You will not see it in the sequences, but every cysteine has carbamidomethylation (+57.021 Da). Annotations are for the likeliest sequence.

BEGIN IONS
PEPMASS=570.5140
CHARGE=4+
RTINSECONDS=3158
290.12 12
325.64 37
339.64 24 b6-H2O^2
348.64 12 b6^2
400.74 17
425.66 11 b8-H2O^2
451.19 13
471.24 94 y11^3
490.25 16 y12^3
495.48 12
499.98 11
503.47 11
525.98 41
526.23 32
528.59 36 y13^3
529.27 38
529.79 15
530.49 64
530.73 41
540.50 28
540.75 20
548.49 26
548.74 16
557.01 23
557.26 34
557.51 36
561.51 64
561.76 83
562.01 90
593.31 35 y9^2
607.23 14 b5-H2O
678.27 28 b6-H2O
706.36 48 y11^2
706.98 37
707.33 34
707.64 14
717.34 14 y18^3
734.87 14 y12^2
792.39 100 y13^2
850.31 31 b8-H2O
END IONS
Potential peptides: {"ETHCPADGPEQCELVQRPR": "90%"}
Modified residues: only the fixed ones; Molecular formula: C92H147N31O33S2; Precursor mass error: +2.2 ppm; Matched intensity: 36%; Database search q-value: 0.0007; Protein's organism: Mus musculus

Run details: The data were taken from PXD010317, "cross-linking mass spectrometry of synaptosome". organism=Mus musculus. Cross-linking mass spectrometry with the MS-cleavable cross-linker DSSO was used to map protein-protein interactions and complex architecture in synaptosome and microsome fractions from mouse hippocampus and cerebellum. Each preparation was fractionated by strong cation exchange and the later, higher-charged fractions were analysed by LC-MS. Conditions of this sample: run type: fraction series; strain: C57BL/6; material: cerebellum; extract: synaptosome fraction; treatment: DSSO cross-linking; fraction: SCX fraction 18. Proteins were digested with trypsin. The instrument was LTQ Orbitrap Elite, and the fragmentation method was CID.